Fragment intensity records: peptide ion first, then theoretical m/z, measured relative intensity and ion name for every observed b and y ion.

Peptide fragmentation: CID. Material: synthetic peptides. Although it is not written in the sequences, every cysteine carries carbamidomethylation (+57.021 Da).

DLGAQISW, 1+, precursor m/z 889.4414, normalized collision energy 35
```text
#1 286.140 (4) = b3
#2 357.177 (8) = b4
#3 485.235 (24) = b5
#4 533.272 (9) = y4
#5 598.320 (100) = b6
#6 604.309 (3) = y5
#7 661.330 (8) = y6
#8 685.352 (85) = b7
#9 774.414 (2) = y7
```

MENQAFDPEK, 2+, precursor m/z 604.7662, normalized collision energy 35
```text
#1 261.090 (29) = b2
#2 276.155 (4) = y2
#3 373.208 (100) = y3
#4 375.133 (12) = b3
#5 474.725 (20) = y8^2
#6 488.235 (74) = y4
#7 503.192 (27) = b4
#8 539.246 (10) = y9^2
#9 574.229 (43) = b5
#10 635.304 (74) = y5
#11 706.341 (77) = y6
#12 721.297 (30) = b6
#13 834.399 (22) = y7
#14 836.324 (71) = b7
#15 933.377 (2) = b8
#16 948.442 (97) = y8
#17 1062.420 (13) = b9
#18 1077.485 (16) = y9
```

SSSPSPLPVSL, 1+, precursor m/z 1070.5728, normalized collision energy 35
```text
#1 415.255 (29) = y4
#2 625.392 (52) = y6
#3 656.325 (36) = b7
#4 712.424 (5) = y7
#5 809.477 (100) = y8
#6 852.446 (47) = b9
#7 896.509 (44) = y9
#8 939.478 (41) = b10
#9 983.541 (2) = y10
```

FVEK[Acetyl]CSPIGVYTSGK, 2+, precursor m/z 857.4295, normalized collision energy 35
```text
#1 247.144 (2) = b2
#2 291.166 (8) = y3
#3 376.187 (5) = b3
#4 392.214 (15) = y4
#5 412.729 (4) = y8^2
#6 546.292 (19) = b4
#7 555.277 (100) = y5
#8 580.294 (2) = b10^2
#9 584.787 (8) = y11^2
#10 654.346 (9) = y6
#11 669.840 (27) = y12^2
#12 706.323 (21) = b5
#13 711.367 (65) = y7
#14 712.350 (12) = b12^2
#15 734.361 (25) = y13^2
#16 755.866 (1) = b13^2
#17 784.377 (5) = b14^2
#18 793.355 (22) = b6
#19 824.451 (5) = y8
#20 890.408 (1) = b7
#21 921.504 (64) = y9
#22 1003.492 (27) = b8
#23 1008.536 (76) = y10
#24 1060.513 (7) = b9
#25 1159.582 (66) = b10
#26 1168.567 (74) = y11
#27 1322.645 (15) = b11
#28 1338.672 (20) = y12
#29 1423.693 (8) = b12
#30 1467.715 (9) = y13
#31 1510.725 (5) = b13
#32 1567.746 (1) = b14
```

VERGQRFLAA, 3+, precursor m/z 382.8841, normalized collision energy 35
```text
#1 161.092 (3) = y2
#2 353.206 (21) = y6^2
#3 363.704 (1) = b6^2
#4 437.238 (1) = b7^2
#5 459.767 (3) = y8^2
#6 493.780 (29) = b8^2
#7 524.288 (11) = y9^2
#8 529.299 (100) = b9^2
```

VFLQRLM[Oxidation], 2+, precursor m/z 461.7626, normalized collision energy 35
```text
#1 166.053 (4) = y1
#2 247.144 (45) = b2
#3 279.137 (8) = y2
#4 338.694 (24) = y5^2
#5 360.228 (11) = b3
#6 379.240 (2) = b6^2
#7 412.228 (17) = y6^2
#8 435.238 (15) = y3
#9 488.287 (4) = b4
#10 563.297 (33) = y4
#11 644.388 (8) = b5
#12 676.381 (100) = y5
#13 757.472 (9) = b6
#14 823.449 (5) = y6
```

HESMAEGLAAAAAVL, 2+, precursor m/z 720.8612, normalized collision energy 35
```text
#1 231.170 (1) = y2
#2 373.245 (1) = y4
#3 444.282 (2) = y5
#4 485.181 (2) = b4
#5 499.224 (5) = b10^2
#6 515.319 (3) = y6
#7 534.743 (5) = b11^2
#8 556.218 (5) = b5
#9 570.261 (24) = b12^2
#10 586.356 (4) = y7
#11 605.780 (100) = b13^2
#12 655.314 (100) = b14^2
#13 685.261 (3) = b6
#14 699.440 (6) = y8
#15 756.461 (2) = y9
#16 855.367 (5) = b8
#17 885.504 (3) = y10
#18 926.404 (4) = b9
#19 956.541 (1) = y11
#20 997.441 (4) = b10
#21 1068.478 (5) = b11
#22 1139.515 (4) = b12
#23 1210.552 (10) = b13
```

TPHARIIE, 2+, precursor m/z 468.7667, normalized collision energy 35
```text
#1 369.716 (100) = y6^2
#2 395.240 (3) = b7^2
#3 418.243 (2) = y7^2
#4 601.367 (2) = y5
#5 738.426 (2) = y6
```

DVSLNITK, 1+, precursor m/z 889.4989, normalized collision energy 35
```text
#1 302.135 (12) = b3
#2 361.245 (24) = y3
#3 415.219 (9) = b4
#4 475.287 (48) = y4
#5 529.262 (54) = b5
#6 588.372 (31) = y5
#7 642.346 (100) = b6
#8 675.404 (79) = y6
#9 743.393 (26) = b7
#10 774.472 (96) = y7
```

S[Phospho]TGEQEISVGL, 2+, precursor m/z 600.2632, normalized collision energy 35
```text
#1 189.123 (16) = y2
#2 269.053 (6) = b2
#3 288.192 (7) = y3
#4 326.075 (2) = b3
#5 375.224 (100) = y4
#6 455.117 (12) = b4
#7 488.308 (56) = y5
#8 583.176 (28) = b5
#9 617.350 (23) = y6
#10 712.219 (23) = b6
#11 745.409 (8) = y7
#12 825.303 (69) = b7
#13 912.335 (6) = b8
#14 1011.403 (25) = b9
#15 1068.425 (8) = b10
```

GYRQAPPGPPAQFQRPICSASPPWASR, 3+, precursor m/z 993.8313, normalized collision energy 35
```text
#1 357.190 (1) = y6^2
#2 377.193 (12) = b3
#3 505.252 (5) = b4
#4 546.783 (2) = b11^2
#5 576.289 (16) = b5
#6 610.812 (3) = b12^2
#7 616.320 (2) = y5
#8 664.824 (2) = y12^2
#9 673.342 (4) = b6
#10 684.346 (2) = b13^2
#11 713.373 (20) = y6
#12 742.875 (3) = y13^2
#13 770.394 (7) = b7
#14 800.405 (11) = y7
#15 806.904 (4) = y14^2
#16 826.426 (26) = b15^2
#17 827.416 (17) = b8
#18 871.442 (8) = y8
#19 874.953 (2) = b16^2
#20 880.438 (8) = y15^2
#21 924.469 (3) = b9
#22 931.495 (4) = b17^2
#23 944.468 (6) = y16^2
#24 958.474 (14) = y9
#25 979.986 (7) = y17^2
#26 1028.513 (8) = y18^2
#27 1055.026 (5) = b19^2
#28 1077.039 (16) = y19^2
#29 1090.545 (7) = b20^2
#30 1092.558 (5) = b11
#31 1105.550 (16) = y20^2
#32 1118.505 (9) = y10
#33 1134.061 (41) = b21^2
#34 1154.076 (27) = y21^2
#35 1182.587 (1) = b22^2
#36 1202.603 (100) = y22^2
#37 1220.617 (4) = b12
#38 1231.113 (4) = b23^2
#39 1231.589 (3) = y11
#40 1238.121 (27) = y23^2
#41 1302.150 (20) = y24^2
#42 1324.153 (12) = b24^2
#43 1328.642 (37) = y12
#44 1359.672 (7) = b25^2
#45 1367.686 (4) = b13
#46 1403.188 (14) = b26^2
#47 1495.744 (3) = b14
```